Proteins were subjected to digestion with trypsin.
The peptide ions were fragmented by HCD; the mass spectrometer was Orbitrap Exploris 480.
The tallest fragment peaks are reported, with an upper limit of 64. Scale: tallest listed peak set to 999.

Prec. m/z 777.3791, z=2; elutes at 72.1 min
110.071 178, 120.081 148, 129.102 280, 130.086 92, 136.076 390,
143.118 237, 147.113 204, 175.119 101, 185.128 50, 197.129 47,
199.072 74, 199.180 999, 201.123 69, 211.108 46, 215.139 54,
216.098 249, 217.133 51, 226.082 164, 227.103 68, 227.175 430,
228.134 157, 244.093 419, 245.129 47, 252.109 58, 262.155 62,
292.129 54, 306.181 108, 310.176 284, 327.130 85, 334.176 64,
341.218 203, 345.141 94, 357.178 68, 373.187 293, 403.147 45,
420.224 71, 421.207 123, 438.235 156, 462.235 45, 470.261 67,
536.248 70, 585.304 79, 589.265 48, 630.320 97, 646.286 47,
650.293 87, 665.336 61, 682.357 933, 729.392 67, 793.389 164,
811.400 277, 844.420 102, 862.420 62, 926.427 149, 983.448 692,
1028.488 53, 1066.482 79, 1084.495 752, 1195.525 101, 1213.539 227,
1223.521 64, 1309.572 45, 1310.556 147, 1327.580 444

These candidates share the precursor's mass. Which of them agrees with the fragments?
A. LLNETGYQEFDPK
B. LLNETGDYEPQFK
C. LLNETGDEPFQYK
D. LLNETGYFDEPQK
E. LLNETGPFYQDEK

LLNETGDEPFQYK, labeled C. How many b and y ions does each candidate match? 9 for A, 10 for B, 14 for C, 9 for D and 9 for E.

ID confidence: 99%
Ions assigned: 199.180 (a2), 682.357 (y5), 1084.495 (y9), 983.448 (y8), 1327.580 (y11), 227.175 (b2), 244.093 (internal-NE), 136.076 (imm(Y)), 373.187 (internal-PFQ), 310.176 (y2), 129.102 (y1-H2O), 811.400 (y6), 216.098 (internal-NE-CO), 1213.539 (y10), 147.113 (y1), 341.218 (b3), 226.082 (internal-NE-H2O), 793.389 (y6-H2O), 228.134 (internal-LN), 438.235 (y3), 926.427 (y7), 120.081 (imm(F)), 1310.556 (y11-NH3), 421.207 (y3-NH3), 1195.525 (y10-H2O), 345.141 (internal-NET), 130.086 (y1-NH3), 327.130 (internal-NET-H2O), 1066.482 (y9-H2O), 585.304 (y4), 420.224 (y3-H2O), 536.248 (internal-PFQY), 357.178 (internal-LNE), 227.103 (internal-EP), 470.261 (b4), 665.336 (y5-NH3), 292.129 (internal-QY), 217.133 (internal-PF-CO), 245.129 (internal-PF), 403.147 (internal-ETGD), 1309.572 (y11-H2O)